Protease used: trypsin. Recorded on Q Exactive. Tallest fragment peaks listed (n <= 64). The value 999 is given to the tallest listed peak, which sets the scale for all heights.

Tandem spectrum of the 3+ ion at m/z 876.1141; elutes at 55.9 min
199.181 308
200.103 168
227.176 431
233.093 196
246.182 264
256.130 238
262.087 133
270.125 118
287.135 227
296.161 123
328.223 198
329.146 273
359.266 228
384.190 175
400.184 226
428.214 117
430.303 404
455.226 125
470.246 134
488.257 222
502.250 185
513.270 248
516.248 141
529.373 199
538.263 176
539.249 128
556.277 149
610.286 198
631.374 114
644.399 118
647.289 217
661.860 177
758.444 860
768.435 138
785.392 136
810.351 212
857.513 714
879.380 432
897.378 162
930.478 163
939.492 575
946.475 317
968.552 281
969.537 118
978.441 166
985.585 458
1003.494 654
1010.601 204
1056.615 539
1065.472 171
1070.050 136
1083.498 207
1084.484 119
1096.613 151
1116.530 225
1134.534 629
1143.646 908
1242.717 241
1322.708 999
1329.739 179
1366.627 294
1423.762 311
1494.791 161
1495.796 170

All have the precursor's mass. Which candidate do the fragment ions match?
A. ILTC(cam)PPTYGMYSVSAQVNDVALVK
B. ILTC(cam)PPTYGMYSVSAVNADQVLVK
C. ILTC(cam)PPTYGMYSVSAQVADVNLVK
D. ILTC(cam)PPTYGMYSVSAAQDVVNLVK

The peptide is ILTC(cam)PPTYGMYSVSAQVNDVALVK (A). Per candidate, the matched b and y ions number 19 for A, 14 for B, 16 for C and 14 for D.

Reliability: 99%
Annotation:
* 1143.65 = y11
* 758.44 = y7
* 857.51 = y8
* 1003.49 = b9
* 1134.53 = b10
* 1056.62 = y10
* 985.59 = y9
* 227.18 = b2
* 430.30 = y4
* 946.48 = b8
* 199.18 = a2
* 1366.63 = b12-H2O
* 968.55 = y9-NH3
* 329.15 = internal-VND
* 246.18 = y2
* 1242.72 = y12
* 359.27 = y3
* 287.14 = internal-SAQ
* 400.18 = internal-NDVA
* 1116.53 = b10-H2O
* 488.26 = b4
* 647.29 = internal-PPTYGM
* 529.37 = y5
* 328.22 = b3
* 1329.74 = y13
* 200.10 = internal-AQ
* 1070.05 = y20++
* 470.25 = b4-H2O
* 262.09 = internal-TC(cam)
* 296.16 = internal-PPT
* 644.40 = y6
* 428.21 = internal-VNDV
Another precursor seems to contribute: WTLDAYPSAQATPESQLHTLLER (3+), giving b4 516.25, y6 768.44, y9 1096.61, y11 1322.71, y12 1423.76, y13 1494.79